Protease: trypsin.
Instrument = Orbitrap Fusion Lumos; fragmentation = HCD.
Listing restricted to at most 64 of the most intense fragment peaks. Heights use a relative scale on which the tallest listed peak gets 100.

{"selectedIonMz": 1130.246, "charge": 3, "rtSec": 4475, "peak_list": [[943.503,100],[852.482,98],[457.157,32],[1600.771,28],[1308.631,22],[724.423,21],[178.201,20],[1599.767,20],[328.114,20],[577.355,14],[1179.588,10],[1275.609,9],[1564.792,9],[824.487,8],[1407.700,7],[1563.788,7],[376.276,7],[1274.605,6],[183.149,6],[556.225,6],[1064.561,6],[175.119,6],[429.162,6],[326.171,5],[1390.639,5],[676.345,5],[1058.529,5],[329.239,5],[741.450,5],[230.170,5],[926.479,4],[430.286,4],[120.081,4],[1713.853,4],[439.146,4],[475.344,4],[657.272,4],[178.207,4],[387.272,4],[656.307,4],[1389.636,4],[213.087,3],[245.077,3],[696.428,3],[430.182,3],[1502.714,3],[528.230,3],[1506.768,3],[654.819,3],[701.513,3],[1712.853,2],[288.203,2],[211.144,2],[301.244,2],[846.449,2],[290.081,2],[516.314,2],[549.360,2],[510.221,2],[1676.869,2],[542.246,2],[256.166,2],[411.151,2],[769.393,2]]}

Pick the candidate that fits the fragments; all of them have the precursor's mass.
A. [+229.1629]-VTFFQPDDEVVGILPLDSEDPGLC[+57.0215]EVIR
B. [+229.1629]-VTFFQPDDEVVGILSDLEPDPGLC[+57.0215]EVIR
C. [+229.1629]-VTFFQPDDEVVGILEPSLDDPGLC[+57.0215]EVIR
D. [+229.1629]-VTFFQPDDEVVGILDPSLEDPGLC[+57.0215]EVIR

The answer is A.

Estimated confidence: 99%
Assignments:
175.119: y1
288.203: y2
387.272: y3
516.314: y4
676.345: y5
846.449: y7
943.503: y8
1058.529: y9
1274.605: y11
1389.636: y12
1502.714: y13
1599.767: y14
1712.853: y15
329.239: b1
430.286: b2
577.355: b3
724.423: b4
852.482: b5
1064.561: b7
1179.588: b8
1308.631: b9
1407.700: b10
1506.768: b11
1563.788: b12
1676.869: b13
926.479: y8-NH3
301.244: a1
549.360: a3
696.428: a4
824.487: a5
183.149: int(LP-CO)
211.144: int(LP)
213.087: int(PD)
245.077: int(DE)
256.166: int(VVG)
290.081: int(C[+57.0215]E)
326.171: int(PLD)
328.114: int(PDD)
429.162: int(SEDP)
457.157: int(PDDE)
542.246: int(PLDSE)
556.225: int(PDDEV)
656.307: int(PGLC[+57.0215]EV)
657.272: int(PLDSED)
120.081: immonium F
230.170: tag ion
1275.609: y11 isotope
1390.639: y12 isotope
1564.792: b12 isotope
1600.771: y14 isotope
1713.853: y15 isotope